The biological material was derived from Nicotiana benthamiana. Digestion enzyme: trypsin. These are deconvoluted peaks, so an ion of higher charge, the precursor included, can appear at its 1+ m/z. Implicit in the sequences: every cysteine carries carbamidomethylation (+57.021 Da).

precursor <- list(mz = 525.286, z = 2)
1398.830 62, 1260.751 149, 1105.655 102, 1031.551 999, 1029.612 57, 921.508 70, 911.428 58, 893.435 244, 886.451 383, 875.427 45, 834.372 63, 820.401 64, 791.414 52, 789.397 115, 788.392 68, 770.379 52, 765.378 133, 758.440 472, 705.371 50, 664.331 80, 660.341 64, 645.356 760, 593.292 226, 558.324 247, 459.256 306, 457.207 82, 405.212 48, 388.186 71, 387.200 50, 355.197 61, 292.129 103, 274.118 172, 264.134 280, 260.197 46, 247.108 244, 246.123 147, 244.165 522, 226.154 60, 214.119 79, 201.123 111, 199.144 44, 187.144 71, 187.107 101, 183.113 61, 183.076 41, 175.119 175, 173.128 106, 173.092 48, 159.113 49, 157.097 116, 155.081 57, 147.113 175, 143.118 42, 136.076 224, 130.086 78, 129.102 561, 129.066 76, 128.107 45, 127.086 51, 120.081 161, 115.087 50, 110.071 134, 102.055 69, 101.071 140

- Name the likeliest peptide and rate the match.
  QYLSVSQPK (0.99)

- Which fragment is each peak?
  147.113: y(1), 244.165: y(2), 459.256: y(4), 558.324: y(5), 645.356: y(6), 758.440: y(7), 921.508: y(8), 292.129: b(2), 405.212: b(3), 129.102: y(1)-H2O, 130.086: y(1)-NH3, 226.154: y(2)-H2O, 355.197: y(3)-NH3, 274.118: b(2)-H2O, 387.200: b(3)-H2O, 388.186: b(3)-NH3, 660.341: b(6)-H2O, 788.392: b(7)-H2O, 101.071: a(1), 264.134: a(2), 159.113: SV-CO internal, 173.128: LS-CO internal, 183.113: LS-H2O internal, 187.107: SV internal, 201.123: LS internal, 136.076: imm. Y

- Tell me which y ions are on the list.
  y1, y2, y4, y5, y6, y7 and y8.